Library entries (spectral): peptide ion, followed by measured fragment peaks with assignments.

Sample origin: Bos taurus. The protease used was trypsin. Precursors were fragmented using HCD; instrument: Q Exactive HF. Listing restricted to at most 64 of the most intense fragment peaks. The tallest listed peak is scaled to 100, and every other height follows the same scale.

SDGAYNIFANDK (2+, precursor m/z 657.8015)
1187.635: 6
1112.545: 21 [y10]
1055.519: 5 [y9]
984.478: 62 [y8]
974.524: 21
967.456: 4 [y8-NH3]
903.489: 11
821.415: 54 [y7]
804.390: 7 [y7-NH3]
783.339: 4
774.445: 5
721.315: 6 [b7]
707.374: 32 [y6]
693.504: 6
675.377: 8
652.303: 10
594.289: 93 [y5]
591.204: 7 [b6-NH3]
590.213: 4
577.262: 4 [y5-NH3]
560.351: 9
519.256: 5 [y9-H2O++]
506.234: 5
494.187: 6 [b5]
476.181: 8 [b5-H2O]
466.194: 8 [a5]
449.172: 8
448.231: 4
448.176: 4
447.219: 53 [y4]
432.258: 5
430.190: 5 [y4-NH3]
428.140: 6
411.160: 7
410.131: 5
403.161: 5
391.198: 5 [internal YNI]
383.119: 5
376.183: 36 [y3]
359.156: 8 [y3-NH3]
333.191: 4
331.125: 29 [b4]
324.129: 15
313.112: 16 [b4-H2O]
304.132: 25
303.129: 22 [a4]
285.120: 32
278.114: 19 [internal YN]
262.140: 17 [y2]
260.088: 100 [b3]
253.093: 31
246.090: 5
244.093: 8 [internal DGA]
242.077: 6 [b3-H2O]
236.067: 5
229.081: 5
228.135: 8 [internal NI]
225.098: 8
203.066: 51 [b2]
200.140: 12 [internal NI-CO]
175.119: 4
175.071: 23 [a2]
157.061: 32
147.113: 12 [y1]
Posterior probability: 99%

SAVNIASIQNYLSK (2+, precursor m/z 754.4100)
1023.527: 100 [y9]
952.506: 76 [y8]
865.460: 28
849.418: 22
752.386: 35 [y6]
692.026: 32
485.269: 27 [b5]
483.161: 21
468.249: 22 [b5-NH3]
379.215: 19
372.190: 40 [b4]
308.171: 27
304.137: 72
304.094: 38
283.143: 24
280.693: 20
258.145: 46 [b3]
249.159: 24
228.133: 27
227.175: 32
215.139: 20
214.118: 29
201.124: 24
200.138: 34
199.179: 97
197.282: 18
187.144: 20
175.119: 37
173.128: 29
171.113: 21
168.417: 22
163.012: 19
159.076: 48 [b2]
147.112: 48 [y1]
143.118: 39
Posterior probability: 99%